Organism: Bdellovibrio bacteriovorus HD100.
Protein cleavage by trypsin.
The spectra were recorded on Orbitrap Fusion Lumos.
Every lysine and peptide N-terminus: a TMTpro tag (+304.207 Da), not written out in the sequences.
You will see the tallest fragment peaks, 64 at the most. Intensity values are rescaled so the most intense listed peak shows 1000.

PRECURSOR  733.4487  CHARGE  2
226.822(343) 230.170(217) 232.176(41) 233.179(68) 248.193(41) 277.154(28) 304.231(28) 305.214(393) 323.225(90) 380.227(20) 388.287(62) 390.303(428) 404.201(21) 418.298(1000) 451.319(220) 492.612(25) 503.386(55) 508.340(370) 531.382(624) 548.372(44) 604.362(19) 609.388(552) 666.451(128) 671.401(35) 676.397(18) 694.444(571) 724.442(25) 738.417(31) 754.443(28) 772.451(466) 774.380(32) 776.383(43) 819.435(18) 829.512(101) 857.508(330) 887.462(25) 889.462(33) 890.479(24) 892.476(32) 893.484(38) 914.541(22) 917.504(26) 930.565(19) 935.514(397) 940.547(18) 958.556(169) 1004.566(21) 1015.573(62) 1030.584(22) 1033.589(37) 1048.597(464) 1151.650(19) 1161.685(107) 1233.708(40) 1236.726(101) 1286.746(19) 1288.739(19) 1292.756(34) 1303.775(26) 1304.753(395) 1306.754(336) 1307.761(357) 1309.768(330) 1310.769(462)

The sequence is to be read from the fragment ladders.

The precursor m/z of 733.4487 at charge 2+ translates to a neutral mass of 1464.883 Da.

We read the y series from the C-terminus, starting from water plus a proton (19.018):
y1 451.319: +432.301 = K(+304.21)
y2 508.340: +57.021 = G
y3 609.388: +101.048 = T
y4 772.451: +163.063 = Y
y5 935.514: +163.063 = Y
y6 1048.597: +113.083 = L/I
MH+ - last y ion: 417.29 = L/I with the terminal +304.21

The b series goes from the N-terminus, and its starting value is a proton (1.007):
b1 418.298: +417.291 = L/I with the terminal +304.21
b2 531.382: +113.084 = L/I
b3 694.444: +163.062 = Y
b4 857.508: +163.064 = Y
b5 958.556: +101.048 = T
b6 1015.573: +57.017 = G
From the end of the b ladder to the whole peptide (MH+, less water): 432.31 = K(+304.21)

The matched sequence, ILYYTGK, has a theoretical mass of 1464.884 Da. The masses do not tell L from I, so that choice is not read from the ladders.

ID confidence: very strong
Annotation: 277.15 = internal-LY, 305.21 = tag ion, 390.30 = a1, 418.30 = b1, 451.32 = y1, 503.39 = a2, 508.34 = y2, 531.38 = b2, 609.39 = y3, 666.45 = a3, 694.44 = b3, 724.44 = precursor-H2O++, 754.44 = y4-H2O, 772.45 = y4, 829.51 = a4, 857.51 = b4, 917.50 = y5-H2O, 930.57 = a5, 935.51 = y5, 940.55 = b5-H2O, 958.56 = b5, 1015.57 = b6, 1030.58 = y6-H2O, 1048.60 = y6